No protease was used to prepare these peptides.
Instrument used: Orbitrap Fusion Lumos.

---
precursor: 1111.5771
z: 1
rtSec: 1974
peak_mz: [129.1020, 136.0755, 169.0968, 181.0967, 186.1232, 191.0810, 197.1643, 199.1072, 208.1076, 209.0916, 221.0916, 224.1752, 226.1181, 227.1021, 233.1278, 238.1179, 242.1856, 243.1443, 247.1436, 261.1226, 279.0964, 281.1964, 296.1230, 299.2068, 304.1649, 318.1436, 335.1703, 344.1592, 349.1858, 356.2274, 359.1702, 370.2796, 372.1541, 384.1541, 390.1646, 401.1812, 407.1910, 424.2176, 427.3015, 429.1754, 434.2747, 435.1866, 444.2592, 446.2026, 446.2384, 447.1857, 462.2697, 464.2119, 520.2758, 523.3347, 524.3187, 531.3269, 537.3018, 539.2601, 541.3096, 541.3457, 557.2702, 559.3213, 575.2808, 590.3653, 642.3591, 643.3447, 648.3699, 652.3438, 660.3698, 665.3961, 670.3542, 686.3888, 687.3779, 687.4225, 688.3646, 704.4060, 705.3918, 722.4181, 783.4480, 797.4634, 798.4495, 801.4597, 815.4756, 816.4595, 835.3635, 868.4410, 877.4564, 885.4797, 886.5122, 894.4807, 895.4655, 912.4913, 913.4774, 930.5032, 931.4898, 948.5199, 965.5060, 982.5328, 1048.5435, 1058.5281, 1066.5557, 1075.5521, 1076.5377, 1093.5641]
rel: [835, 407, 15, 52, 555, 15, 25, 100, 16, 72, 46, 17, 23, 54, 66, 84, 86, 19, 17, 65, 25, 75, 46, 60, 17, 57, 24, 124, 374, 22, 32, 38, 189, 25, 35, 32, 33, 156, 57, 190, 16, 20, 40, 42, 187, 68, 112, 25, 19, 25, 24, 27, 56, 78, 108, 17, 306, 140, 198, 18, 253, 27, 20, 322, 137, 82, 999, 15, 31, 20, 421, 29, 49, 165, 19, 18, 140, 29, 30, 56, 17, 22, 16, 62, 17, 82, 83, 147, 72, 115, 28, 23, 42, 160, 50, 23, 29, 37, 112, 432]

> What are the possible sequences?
{"EPYGKIKNY": "confident"}

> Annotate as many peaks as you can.
136.0755,Imm-Y
186.1232,GK internal
199.1072,a2
221.0916,YG internal
227.1021,b2
233.1278,PY-28 internal
242.1856,KI internal
243.1443,KN internal
261.1226,PY internal
296.1230,y2
299.2068,GKI internal
318.1436,PYG internal
349.1858,YGK internal
356.2274,IKN internal
370.2796,KIK internal
390.1646,b3
424.2176,y3
427.3015,GKIK internal
429.1754,b4-18
446.2384,PYGK internal
447.1857,b4
462.2697,YGKI internal
520.2758,y4-17
537.3018,y4
557.2702,b5-18
559.3213,PYGKI internal
575.2808,b5
648.3699,y5-17
660.3698,a6
665.3961,y5
670.3542,b6-18
688.3646,b6
705.3918,y6-17
722.4181,y6
798.4495,b7-18
816.4595,b7
885.4797,y7
912.4913,b8-18
913.4774,b8-17
930.5032,b8
965.5060,y8-17
982.5328,y8
1093.5641,precursor-18

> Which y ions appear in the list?
y2, y3, y4, y5, y6, y7 and y8.

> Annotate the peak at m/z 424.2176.
m/z: 424.2176 | Ion: y3 | Description: the last 3 residues (KNY), charge 1+

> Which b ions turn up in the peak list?
b2, b3, b4, b5, b6, b7 and b8.